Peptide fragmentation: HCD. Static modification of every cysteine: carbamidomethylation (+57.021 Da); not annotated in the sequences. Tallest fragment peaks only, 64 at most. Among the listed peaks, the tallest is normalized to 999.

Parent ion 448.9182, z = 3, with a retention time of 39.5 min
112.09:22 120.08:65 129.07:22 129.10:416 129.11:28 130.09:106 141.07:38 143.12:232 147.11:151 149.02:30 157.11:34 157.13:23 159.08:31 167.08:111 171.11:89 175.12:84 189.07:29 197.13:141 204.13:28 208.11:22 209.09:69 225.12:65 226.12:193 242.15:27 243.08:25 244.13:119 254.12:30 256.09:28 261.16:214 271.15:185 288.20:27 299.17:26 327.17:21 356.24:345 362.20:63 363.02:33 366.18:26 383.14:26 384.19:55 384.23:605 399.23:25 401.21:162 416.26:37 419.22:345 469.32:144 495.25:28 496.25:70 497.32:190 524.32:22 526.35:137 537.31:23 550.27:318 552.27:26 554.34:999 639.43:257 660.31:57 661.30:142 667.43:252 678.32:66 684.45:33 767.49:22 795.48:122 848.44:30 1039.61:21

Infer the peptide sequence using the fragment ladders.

Precursor record: m/z 448.9182 | charge 3+ | neutral mass 1343.733 Da.

y series, C-terminal residue first, counted from water plus a proton (19.018):
y1 147.11: +128.09 = K
y2 261.16: +114.05 = N
y3 362.20: +101.04 = T
y4 419.22: +57.02 = G
y5 550.27: +131.05 = M
y6 678.32: +128.05 = Q
y8 848.44: +170.12 = maybe A + V, or G + L/I; order not shown
MH+ - last y ion: 496.30 = an unresolved gap

b-ion ladder, read starting at the N-terminus, from a single proton (1.007):
b2 271.15: +270.14 = maybe N + R; order not shown
b3 384.23: +113.08 = L/I
b4 497.32: +113.09 = L/I
b5 554.34: +57.02 = G
b6 667.43: +113.09 = L/I
b7 795.48: +128.05 = Q

So far the sequence reads {270.14}LLGLQMGTNK, with masses in place of the unread parts. L = Leu or Ile.

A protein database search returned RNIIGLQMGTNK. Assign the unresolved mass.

- RN: calculated 270.144, observed 270.14
Calculated mass 1343.734 Da; observed 1343.733 Da.

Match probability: 0.99
Fragment matches: 147.11 -> y1 +K | 261.16 -> y2 +N | 362.20 -> y3 +T | 419.22 -> y4 +G | 550.27 -> y5 +M | 678.32 -> y6 +Q | 848.44 -> y8 +GL | 271.15 -> b2 +RN | 384.23 -> b3 +I | 497.32 -> b4 +I | 554.34 -> b5 +G | 667.43 -> b6 +L | 795.48 -> b7 +Q | 129.10 -> y1-18 | 130.09 -> y1-17 | 244.13 -> y2-17 | 401.21 -> y4-18 | 660.31 -> y6-18 | 661.30 -> y6-17 | 254.12 -> b2-17 | 537.31 -> b5-17 | 129.11 -> a1 | 356.24 -> a3 | 469.32 -> a4 | 526.35 -> a5 | 639.43 -> a6 | 767.49 -> a7 | 141.07 -> internal GT-18 | 143.12 -> internal IG-28 | 159.08 -> internal GT | 171.11 -> internal IG | 189.07 -> internal MG | 242.15 -> internal LQ | 299.17 -> internal GLQ | 112.09 -> R-17 immonium